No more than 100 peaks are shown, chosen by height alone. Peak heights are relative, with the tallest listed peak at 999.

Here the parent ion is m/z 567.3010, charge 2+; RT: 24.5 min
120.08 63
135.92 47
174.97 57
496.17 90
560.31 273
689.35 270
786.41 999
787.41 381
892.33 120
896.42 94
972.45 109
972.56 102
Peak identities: y7+ (786.41), y7+ 13C (787.41), y5+ (560.31), y6+ (689.35), imm F (120.08)
Candidates, best first:
1) LSFPETVNAR (90%)
Formula: C50H80N14O16 | Precursor error: -0.2 ppm | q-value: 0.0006 | From protein: DNA-directed RNA polymerase subunit (SS50377_11244, V6LVF5) | Protein positions: 356-365 | Order not shown by the fragments: L1-F3, T6-R10

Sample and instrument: The sample under study is from Spironucleus salmonicida. Conditions of this sample: extract: native anti-HA co-immunoprecipitation eluate. enzyme=trypsin. The mass spectrometer was Orbitrap Fusion Lumos.